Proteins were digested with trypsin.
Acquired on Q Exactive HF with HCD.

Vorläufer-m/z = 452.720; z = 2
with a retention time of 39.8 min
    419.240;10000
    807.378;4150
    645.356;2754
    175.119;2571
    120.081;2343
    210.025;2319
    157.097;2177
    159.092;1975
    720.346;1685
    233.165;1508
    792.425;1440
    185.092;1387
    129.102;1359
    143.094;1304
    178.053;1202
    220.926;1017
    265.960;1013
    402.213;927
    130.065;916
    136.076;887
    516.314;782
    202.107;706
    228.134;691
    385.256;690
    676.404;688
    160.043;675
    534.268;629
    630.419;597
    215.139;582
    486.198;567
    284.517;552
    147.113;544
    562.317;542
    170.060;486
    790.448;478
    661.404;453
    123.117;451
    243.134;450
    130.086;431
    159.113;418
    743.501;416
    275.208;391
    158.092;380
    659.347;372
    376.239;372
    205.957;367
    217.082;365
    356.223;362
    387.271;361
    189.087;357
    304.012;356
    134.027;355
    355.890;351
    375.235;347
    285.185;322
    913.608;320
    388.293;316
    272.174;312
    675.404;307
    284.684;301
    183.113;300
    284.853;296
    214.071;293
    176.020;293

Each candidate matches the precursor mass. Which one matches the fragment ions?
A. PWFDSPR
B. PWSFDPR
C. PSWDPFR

Final answer: C, PSWDPFR.

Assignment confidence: high
Explained peaks:
immonium F 120.081
a2 157.097
y1-17 158.092
immonium W 159.092
y1 175.119
b2 185.092
y3-17 402.213
y3 419.240
b4 486.198
y4 534.268
y5 720.346
y6 807.378